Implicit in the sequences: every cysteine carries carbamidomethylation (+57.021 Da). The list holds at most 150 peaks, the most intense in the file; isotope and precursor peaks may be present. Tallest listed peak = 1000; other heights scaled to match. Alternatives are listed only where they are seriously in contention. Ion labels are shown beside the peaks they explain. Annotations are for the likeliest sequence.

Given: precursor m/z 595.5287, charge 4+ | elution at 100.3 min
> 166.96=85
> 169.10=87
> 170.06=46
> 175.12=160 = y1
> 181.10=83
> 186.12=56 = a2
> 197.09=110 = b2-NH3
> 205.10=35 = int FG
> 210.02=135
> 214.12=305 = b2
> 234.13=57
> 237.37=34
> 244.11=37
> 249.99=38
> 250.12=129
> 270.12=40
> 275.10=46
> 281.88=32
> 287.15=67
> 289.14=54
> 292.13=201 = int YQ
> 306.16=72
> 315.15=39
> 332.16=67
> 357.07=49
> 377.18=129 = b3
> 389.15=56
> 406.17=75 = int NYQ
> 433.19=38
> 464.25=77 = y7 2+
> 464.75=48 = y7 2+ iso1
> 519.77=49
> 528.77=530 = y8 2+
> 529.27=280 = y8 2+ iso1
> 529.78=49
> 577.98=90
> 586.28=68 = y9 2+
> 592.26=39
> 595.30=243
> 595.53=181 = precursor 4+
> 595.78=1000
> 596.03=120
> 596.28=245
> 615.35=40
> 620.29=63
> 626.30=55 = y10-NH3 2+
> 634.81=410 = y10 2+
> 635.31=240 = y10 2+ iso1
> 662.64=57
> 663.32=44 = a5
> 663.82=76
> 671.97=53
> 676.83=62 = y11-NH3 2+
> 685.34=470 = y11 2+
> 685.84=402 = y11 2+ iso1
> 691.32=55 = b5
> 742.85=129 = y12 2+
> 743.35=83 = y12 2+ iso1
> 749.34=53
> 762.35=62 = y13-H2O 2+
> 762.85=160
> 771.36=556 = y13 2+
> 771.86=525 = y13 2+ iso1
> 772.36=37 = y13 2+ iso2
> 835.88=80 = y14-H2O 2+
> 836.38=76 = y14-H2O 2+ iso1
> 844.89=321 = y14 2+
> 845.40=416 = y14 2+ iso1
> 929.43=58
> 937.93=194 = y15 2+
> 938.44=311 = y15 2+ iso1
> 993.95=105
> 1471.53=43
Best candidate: VNYQWFGDTPDERCSHLVR
How sure: 0.99
Other contenders: none close
Calculated monoisotopic mass: 2378.0862 Da
Error: -0.2 ppm
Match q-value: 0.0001
Observed mass: 2378.086 Da
Residues the ladder does not order: V1-N2, R13-V18

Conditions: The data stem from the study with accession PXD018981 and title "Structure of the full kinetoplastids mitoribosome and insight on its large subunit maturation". Species in the dataset: Leishmania tarentolae and Trypanosoma cruzi cruzi. enzyme=trypsin. Data were collected on Q Exactive.